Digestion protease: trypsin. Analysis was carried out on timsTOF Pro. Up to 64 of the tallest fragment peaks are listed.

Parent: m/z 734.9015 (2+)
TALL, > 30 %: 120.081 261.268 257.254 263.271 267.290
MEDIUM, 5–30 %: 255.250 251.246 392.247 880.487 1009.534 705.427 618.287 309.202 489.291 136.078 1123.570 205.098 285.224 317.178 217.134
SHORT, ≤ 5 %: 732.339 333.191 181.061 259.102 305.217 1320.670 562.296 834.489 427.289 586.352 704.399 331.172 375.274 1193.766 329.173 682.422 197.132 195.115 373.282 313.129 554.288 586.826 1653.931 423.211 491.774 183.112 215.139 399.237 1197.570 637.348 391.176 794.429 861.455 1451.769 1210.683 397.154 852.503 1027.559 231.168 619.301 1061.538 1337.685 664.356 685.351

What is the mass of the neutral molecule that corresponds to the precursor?
It is 1467.788 Da, since (m/z − 1.00728) × 2 gives that value.

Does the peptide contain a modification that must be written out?
Affirmative: a TMTpro tag on the N-terminus.

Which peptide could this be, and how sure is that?
[TMTpro]-SPPFFENLTL (99%)

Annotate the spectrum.
* 120.081 = imm. F
* 392.247 = b1
* 880.487 = b5
* 1009.534 = b6
* 618.287 = int. PPFFE
* 489.291 = b2
* 1123.570 = b7
* 732.339 = int. PPFFEN
* 1320.670 = b9-NH3
* 586.352 = b3
* 215.139 = y2-H2O
* 1337.685 = b9

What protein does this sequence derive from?
Cytoplasmic aconitate hydratase (H671_2g6033, A0A061IHU7), residues 672 to 681; it is shared, with other genes numbering 1.